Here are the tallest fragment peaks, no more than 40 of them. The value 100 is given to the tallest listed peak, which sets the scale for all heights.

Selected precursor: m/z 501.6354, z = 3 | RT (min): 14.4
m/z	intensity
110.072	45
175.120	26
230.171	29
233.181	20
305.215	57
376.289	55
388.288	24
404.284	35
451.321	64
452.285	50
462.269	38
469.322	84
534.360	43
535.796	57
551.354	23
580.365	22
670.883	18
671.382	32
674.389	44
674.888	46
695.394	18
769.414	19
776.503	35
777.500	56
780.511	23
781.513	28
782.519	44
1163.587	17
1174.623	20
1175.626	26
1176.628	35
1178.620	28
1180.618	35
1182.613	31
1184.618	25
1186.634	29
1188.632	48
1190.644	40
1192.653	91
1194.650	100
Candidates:
#1 (tmtpro)-FVRTDEK(tmtpro) [0.90]
PTMs: a TMTpro tag on the N-terminus and a TMTpro tag on K7
Elemental formula: C55[13C]14H113N13[15N]4O19
Monoisotopic mass: 1501.8750 Da
Mass error: +6.2 ppm
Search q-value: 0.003
Protein: Microsomal glutathione S-transferase 1 (Mgst1, Q91VS7)
Residues: 62-68
Order not shown by the fragments: R3-T4
Ions assigned: 451.321 y(1) +K(tmtpro), 580.365 y(2) +E, 695.394 y(3) +D, 452.285 b(1) +(tmtpro)-F, 551.354 b(2) +V, 462.269 b(5) 2+ +RTD, 305.215 cleaved tag

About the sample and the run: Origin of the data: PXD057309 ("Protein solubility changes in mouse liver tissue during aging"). Organism: Mus musculus. Sample details: run type: fraction series; material: liver; fraction: 48. The protein sample was treated with trypsin for digestion. Instrument used: Orbitrap Exploris 480. Fragmentation used: HCD.